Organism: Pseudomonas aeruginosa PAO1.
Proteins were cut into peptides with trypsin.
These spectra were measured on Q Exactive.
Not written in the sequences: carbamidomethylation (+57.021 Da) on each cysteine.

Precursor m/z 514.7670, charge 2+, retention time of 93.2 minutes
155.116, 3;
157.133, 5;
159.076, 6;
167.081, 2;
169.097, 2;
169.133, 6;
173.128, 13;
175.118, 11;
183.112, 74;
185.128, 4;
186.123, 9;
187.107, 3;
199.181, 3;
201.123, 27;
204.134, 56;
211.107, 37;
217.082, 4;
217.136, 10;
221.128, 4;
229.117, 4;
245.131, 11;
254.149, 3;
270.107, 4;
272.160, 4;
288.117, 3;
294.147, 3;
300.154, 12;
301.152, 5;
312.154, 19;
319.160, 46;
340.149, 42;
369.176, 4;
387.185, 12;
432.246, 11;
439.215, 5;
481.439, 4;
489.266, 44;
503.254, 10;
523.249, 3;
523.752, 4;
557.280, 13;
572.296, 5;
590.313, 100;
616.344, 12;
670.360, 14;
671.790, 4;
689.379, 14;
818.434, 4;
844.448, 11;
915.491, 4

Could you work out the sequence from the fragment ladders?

The precursor is at m/z 514.7670, its charge is 2+, and its neutral mass is 1027.519 Da.

y series, C-terminal residue first, counted from water plus a proton (19.018):
y2 204.134: +185.116 = possibly G + K
y3 319.160: +115.026 = D
y4 432.246: +113.086 = L/I
y5 489.266: +57.020 = G
y6 590.313: +101.047 = T
y7 689.379: +99.066 = V
Gap between the last y ion and the whole peptide (MH+): 339.15 = an open gap

Series: b; read from: N-terminus; start: a proton (1.007):
b 211.107: +210.100 = an open gap
b 340.149: +129.042 = E
b 439.215: +99.066 = V

These singly charged ions give only part of the sequence: [210.100 Da]EVTGLD[185.116 Da]. L stands for leucine or isoleucine, which have the same mass.

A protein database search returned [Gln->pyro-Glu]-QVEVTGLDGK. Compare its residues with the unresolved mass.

210.100 = [Gln->pyro-Glu]-QV (calculated 210.100)
185.116 = GK (calculated 185.116)
The peptide's calculated mass is 1027.519 Da.

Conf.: 99%
Assigned peaks: 159.08 (internal-TG) | 173.13 (internal-VT-CO) | 183.11 (a2) | 186.12 (y2-H2O) | 187.11 (y2-NH3) | 201.12 (internal-VT) | 204.13 (y2) | 211.11 (b2) | 229.12 (internal-VE) | 254.15 (internal-TGL-H2O) | 272.16 (internal-TGL) | 301.15 (y3-H2O) | 312.15 (a3) | 319.16 (y3) | 340.15 (b3) | 387.19 (internal-EVTG) | 432.25 (y4) | 439.22 (b4) | 489.27 (y5) | 572.30 (y6-H2O) | 590.31 (y6) | 689.38 (y7)